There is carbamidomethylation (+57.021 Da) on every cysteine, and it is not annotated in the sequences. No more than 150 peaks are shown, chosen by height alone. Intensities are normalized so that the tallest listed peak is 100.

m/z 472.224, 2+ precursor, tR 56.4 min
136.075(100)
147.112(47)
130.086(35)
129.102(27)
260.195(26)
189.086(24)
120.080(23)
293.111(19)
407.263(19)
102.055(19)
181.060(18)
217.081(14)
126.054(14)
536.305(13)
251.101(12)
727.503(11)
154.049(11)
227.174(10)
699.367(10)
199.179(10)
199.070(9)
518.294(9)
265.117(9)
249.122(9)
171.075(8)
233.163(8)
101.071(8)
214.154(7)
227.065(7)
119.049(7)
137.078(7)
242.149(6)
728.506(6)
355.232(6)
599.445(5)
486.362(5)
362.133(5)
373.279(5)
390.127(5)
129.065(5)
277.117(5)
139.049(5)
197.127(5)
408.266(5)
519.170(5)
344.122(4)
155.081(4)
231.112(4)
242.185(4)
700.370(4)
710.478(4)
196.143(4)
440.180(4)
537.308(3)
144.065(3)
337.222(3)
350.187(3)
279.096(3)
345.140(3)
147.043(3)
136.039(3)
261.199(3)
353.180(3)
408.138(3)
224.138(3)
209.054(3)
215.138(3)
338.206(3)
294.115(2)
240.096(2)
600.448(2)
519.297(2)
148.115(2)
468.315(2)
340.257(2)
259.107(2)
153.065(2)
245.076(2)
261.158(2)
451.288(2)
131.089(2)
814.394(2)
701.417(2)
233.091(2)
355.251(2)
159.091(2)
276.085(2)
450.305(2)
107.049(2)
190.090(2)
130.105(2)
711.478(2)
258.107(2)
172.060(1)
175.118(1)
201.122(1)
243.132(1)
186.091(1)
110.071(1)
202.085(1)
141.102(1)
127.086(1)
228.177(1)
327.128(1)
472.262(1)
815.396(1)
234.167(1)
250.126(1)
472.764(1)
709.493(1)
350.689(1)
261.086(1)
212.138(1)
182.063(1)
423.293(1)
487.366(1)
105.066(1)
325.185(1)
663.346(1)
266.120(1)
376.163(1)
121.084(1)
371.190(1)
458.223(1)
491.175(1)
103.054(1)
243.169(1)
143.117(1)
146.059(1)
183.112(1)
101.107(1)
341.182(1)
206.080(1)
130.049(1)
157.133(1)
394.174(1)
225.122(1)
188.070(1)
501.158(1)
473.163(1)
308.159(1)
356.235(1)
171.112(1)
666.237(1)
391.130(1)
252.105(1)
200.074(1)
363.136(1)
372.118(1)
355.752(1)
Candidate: EDYEFLK (near certain)
Mods: none
Calculated mass: 942.4335 Da
Cleavages seen: 6 of 6
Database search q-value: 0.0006
Order taken from the database: none
Peaks accounted for: 147.112 = y1+; 260.195 = y2+; 407.263 = y3+; 536.305 = y4+; 699.367 = y5+; 350.187 = y5++; 814.394 = y6+; 245.076 = b2+; 408.138 = b3+; 129.102 = y1-H2O+; 130.086 = y1-NH3+; 242.185 = y2-H2O+; 243.169 = y2-NH3+; 518.294 = y4-H2O+; 341.182 = y5-H2O++; 227.065 = b2-H2O+; 390.127 = b3-H2O+; 519.170 = b4-H2O+; 666.237 = b5-H2O+; 102.055 = a1+; 217.081 = a2+; 233.163 = FL-CO internal; 249.122 = EF-CO internal; 251.101 = DY-CO internal; 259.107 = EF-H2O internal; 261.158 = FL internal; 265.117 = YE-CO internal; 277.117 = EF internal; 279.096 = DY internal; 293.111 = YE internal; 440.180 = YEF internal; 101.107 = immonium K; 120.080 = immonium F; 136.075 = immonium Y; 121.084 = immonium F iso1; 130.105 = y1-H2O+ iso1; 131.089 = y1-NH3+ iso1; 137.078 = immonium Y iso1; 148.115 = y1+ iso1; 234.167 = FL-CO internal iso1; 250.126 = EF-CO internal iso1; 252.105 = DY-CO internal iso1; 261.199 = y2+ iso1; 266.120 = YE-CO internal iso1; 294.115 = YE internal iso1; 350.689 = y5++ iso1; 391.130 = b3-H2O+ iso1; 408.266 = y3+ iso1; 519.297 = y4-H2O+ iso1; 537.308 = y4+ iso1; 700.370 = y5+ iso1; 815.396 = y6+ iso1

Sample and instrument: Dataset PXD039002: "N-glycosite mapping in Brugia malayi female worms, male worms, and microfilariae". In terms of species, the sample is from Brugia malayi. Conditions of this sample: material: microfilariae; time: microfilariae; treatment: PNGase F deglycosylation in 18O water; extract: total tryptic peptides (no enrichment). Protein cleavage by trypsin. The measurements used Q Exactive as the mass spectrometer and HCD for fragmentation.